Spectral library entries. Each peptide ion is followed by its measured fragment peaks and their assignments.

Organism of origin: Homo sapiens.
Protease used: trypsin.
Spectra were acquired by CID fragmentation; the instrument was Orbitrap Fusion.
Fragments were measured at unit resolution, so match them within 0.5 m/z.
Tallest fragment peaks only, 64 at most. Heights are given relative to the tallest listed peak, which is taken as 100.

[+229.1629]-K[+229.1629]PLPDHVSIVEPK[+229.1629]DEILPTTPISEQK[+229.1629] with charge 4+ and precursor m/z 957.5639
504.46 8 y(2)
505.54 64 b(5)++
560.22 9
574.12 41 b(6)++
587.42 10 b(1)
600.38 10
615.60 17
623.66 34 b(7)++
658.28 25
667.12 19 b(8)++
672.25 8
714.66 26
720.32 20 y(4)
723.62 16 b(9)++
729.36 12
748.38 8
749.07 8
773.25 24 b(10)++
786.31 12
791.70 23 b(15)+++
803.36 12
829.34 35 b(16)+++
837.66 38 b(11)++
866.99 100 b(17)+++
886.46 19
899.44 21 b(18)+++
916.36 17
917.62 11
922.03 38
925.56 24
926.83 12
930.42 51 y(6)
931.63 42
933.18 8 b(19)+++
936.77 35
940.12 9
941.63 10
998.37 18
1009.38 10
1015.32 14
1031.29 8
1077.95 41 y(15)++
1111.33 10
1127.41 9
1128.43 9
1132.48 8 y(8)
1142.25 15 y(16)++
1185.36 16
1186.66 14 b(15)++
1191.39 13
1192.26 17
1224.87 21
1229.42 41 y(9)
1230.45 20 y(9) 13C
1243.45 20 b(16)++
1248.22 12 y(18)++
1291.53 24
1292.27 36
1300.06 64 b(17)++
1314.50 11
1341.40 8 y(20)++
1342.53 10 y(10)
1410.49 37
1443.72 8
How sure: almost certain

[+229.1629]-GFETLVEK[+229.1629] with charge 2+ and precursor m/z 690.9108
230.30 17
376.33 41 y(1)
406.35 12 a(2)
434.27 11 b(2)
447.47 10
485.18 23
488.06 29
505.35 32 y(2)
535.36 10 a(3)
544.72 25
563.37 39 b(3)
584.32 10
604.38 35 y(3)
611.28 10
619.90 13
621.36 10
624.54 23
634.47 12
636.30 26
637.81 76
640.29 11
646.61 13
656.05 63
659.08 73
664.32 38 b(4)
666.51 9
667.74 10
669.23 65
670.60 37
673.19 62
674.96 21
676.17 21
677.30 9
678.38 20
679.61 18
682.13 75 p-H2O++
717.73 59 y(4)
744.66 22
749.40 10
759.30 10 b(5)-H2O
777.60 47 b(5)
782.96 29
815.25 22
816.46 45
818.33 43 y(5)
821.27 100
848.72 10
850.56 13
862.27 21
876.22 31
877.52 9
889.30 15
896.33 9
905.16 15
947.38 16 y(6)
958.33 10
1005.34 35 b(7)
1095.19 9
1151.42 17
1222.38 19
1223.41 51
1224.43 34
1225.45 23
1226.48 23
How sure: almost certain